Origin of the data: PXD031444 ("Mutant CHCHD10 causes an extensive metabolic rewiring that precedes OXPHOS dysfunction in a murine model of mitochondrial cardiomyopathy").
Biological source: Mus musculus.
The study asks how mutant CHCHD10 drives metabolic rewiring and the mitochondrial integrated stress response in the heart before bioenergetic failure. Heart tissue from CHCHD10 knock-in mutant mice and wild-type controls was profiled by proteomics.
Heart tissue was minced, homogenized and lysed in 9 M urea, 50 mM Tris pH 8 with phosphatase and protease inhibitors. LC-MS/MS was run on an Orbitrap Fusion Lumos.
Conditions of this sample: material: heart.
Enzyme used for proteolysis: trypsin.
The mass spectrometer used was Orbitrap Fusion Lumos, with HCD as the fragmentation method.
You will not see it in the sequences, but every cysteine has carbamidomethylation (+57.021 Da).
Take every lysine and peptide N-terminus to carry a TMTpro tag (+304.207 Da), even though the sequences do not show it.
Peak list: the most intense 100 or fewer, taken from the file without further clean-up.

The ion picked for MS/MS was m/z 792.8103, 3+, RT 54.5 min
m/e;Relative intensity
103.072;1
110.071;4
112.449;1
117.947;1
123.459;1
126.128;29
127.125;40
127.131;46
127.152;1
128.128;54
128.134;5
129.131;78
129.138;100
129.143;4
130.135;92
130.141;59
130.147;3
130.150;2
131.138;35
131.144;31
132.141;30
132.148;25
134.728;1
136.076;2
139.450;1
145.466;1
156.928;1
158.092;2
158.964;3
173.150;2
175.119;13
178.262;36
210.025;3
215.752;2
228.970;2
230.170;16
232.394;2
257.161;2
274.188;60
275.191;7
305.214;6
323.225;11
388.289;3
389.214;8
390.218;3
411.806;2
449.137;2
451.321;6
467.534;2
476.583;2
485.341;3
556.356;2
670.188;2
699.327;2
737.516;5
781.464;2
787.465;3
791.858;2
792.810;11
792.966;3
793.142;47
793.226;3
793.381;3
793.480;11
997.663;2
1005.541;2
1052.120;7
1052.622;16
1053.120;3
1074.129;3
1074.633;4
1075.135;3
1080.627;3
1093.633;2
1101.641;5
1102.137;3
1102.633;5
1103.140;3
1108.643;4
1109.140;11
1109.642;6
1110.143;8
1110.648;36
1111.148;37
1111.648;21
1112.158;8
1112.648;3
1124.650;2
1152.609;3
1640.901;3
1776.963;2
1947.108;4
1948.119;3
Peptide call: KLFNLSKEDDVR
Certainty: almost certain
Modifications: only the fixed ones
Mass error: +4.1 ppm
Share of listed intensity explained: 69%
Bonds covered: 7 of 11
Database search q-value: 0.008
From protein: Small ribosomal subunit protein eS6 (Rps6, P62754)
Protein positions: 143-154
Species: Mus musculus
Order taken from the database: L2-F3, S6-D9
Identified fragments: 129.138 [reporter ion], 130.135 [reporter ion], 129.131 [reporter ion], 274.188 [y2], 130.141 [reporter ion], 128.128 [reporter ion], 127.131 [reporter ion], 127.125 [reporter ion], 131.138 [reporter ion], 131.144 [reporter ion], 132.141 [reporter ion], 126.128 [reporter ion], 132.148 [reporter ion], 1052.622 [b10++ 13C], 175.119 [y1], 792.810 [precursor+++], 389.214 [y3], 275.191 [y2 13C], 1052.120 [b10++], 305.214 [cleaved tag], 737.516 [b1], 1101.641 [b11++], 128.134 [reporter ion], 1102.633 [b11++ 13C2], 129.143 [reporter ion], 1053.120 [b10++ 13C2], 1103.140 [b11++ 13C3], 1102.137 [b11++ 13C], 130.147 [reporter ion], 1152.609 [y7], 390.218 [y3 13C], 556.356 [b4++], 997.663 [b3], 257.161 [y2-NH3], 158.092 [y1-NH3]